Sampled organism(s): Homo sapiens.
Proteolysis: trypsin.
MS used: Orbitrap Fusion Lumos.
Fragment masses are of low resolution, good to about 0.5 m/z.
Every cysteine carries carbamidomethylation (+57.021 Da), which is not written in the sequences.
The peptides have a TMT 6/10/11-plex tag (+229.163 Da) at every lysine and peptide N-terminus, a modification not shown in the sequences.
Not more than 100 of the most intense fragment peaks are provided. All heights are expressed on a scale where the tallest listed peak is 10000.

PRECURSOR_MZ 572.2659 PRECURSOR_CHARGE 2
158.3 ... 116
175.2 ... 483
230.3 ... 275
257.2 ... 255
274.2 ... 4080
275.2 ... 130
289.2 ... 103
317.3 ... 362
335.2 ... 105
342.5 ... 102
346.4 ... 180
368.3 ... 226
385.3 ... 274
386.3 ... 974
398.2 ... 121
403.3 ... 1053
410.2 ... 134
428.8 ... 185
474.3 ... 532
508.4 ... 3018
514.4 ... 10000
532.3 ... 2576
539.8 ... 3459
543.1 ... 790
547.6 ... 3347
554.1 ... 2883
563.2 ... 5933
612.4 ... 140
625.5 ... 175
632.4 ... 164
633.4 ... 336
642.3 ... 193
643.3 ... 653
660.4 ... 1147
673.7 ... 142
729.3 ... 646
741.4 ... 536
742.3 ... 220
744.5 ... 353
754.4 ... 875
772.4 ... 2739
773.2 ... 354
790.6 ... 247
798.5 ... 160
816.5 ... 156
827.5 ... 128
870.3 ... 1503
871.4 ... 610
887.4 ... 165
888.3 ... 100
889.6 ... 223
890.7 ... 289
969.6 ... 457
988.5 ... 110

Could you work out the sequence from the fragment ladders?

Precursor m/z 572.2659, charge 2+, neutral mass 1142.517 Da.

We read the y series from the C-terminus, starting from water plus a proton (19.018):
y1 175.2: +156.2 = R
y2 274.2: +99.0 = V
y3 403.3: +129.1 = E
y4 532.3: +129.0 = E
y5 660.4: +128.1 = Q
The whole peptide (MH+) lies 483.1 above the last y ion, matching a stretch that the mass alone does not identify

b ions, from the N-terminus, starting at a proton (1.007):
b1 317.3: +316.3 = S with the terminal +229.16
b? 741.4: +424.1 = a stretch that the mass alone does not identify
b? 870.3: +128.9 = E
b? 969.6: +99.3 = V
Gap between the last b ion and the whole peptide (MH+, less water): 155.9 = R

Between the cleavages of b 317.3 and y 660.4, by the precursor mass: 166.8 = a stretch that the mass alone does not identify

Combined: S[166.8 Da]QEEVR. These steps give only the mass of each gap.

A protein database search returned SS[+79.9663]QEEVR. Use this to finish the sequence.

S[+79.9663] accounts for the 166.8 gap (calc. 166.998).
Calculated mass 1142.517 Da; observed 1142.517 Da.

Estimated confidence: secure
Identified fragments: y1 = 175.2, y2-17 = 257.2, y2 = 274.2, b1 = 317.3, y3-18 = 385.3, b2-98 or y3-17 = 386.3, y3 = 403.3, b3-98 = 514.4, y4 = 532.3, precursor-18^2+ = 563.2, y5 = 660.4, y6-98 = 729.3, b4 = 741.4, b4 M+1 = 742.3, b5-98 = 772.4, b5 = 870.3, b6 = 969.6